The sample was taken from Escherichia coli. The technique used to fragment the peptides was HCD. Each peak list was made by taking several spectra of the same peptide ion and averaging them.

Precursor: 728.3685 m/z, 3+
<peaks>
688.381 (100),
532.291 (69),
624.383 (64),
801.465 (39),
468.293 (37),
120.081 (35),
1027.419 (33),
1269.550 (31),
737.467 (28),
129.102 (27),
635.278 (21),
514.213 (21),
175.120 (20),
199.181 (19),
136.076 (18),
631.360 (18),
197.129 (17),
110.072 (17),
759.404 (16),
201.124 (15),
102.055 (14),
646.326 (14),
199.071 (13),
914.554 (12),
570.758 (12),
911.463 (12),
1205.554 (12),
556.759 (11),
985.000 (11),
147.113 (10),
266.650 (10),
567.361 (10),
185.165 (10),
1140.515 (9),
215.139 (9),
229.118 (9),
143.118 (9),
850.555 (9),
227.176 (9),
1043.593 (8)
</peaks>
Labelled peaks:
mz,ion
688.381,y6
532.291,y4
624.383,y6-CH4SO
801.465,y7
468.293,y4-CH4SO
120.081,immonium F
1027.419,b9
1269.550,b11
737.467,y7-CH4SO
635.278,b11^2+
514.213,b9^2+
175.120,y1
199.181,internal II-CO
631.360,y5
197.129,internal VP
201.124,internal DI-CO
102.055,immonium E
914.554,y8
570.758,b10^2+
1205.554,b11-CH4SO
266.650,y4^2+
567.361,y5-CH4SO
1140.515,b10
229.118,internal DI
850.555,y8-CH4SO
227.176,internal II
1043.593,y9
Ranked matches:
#1 KM(+15.99)VADM(+15.99)GFDIEIIGVPIM(+15.99)R [probable, 90%]
Modifications: oxidation on M2, oxidation on M6 and oxidation on M18; Elemental formula: C95H159N23O29S3; Backbone bonds with an ion: 8 of 18; Stretches of unproven order: K1-D9, P16-M18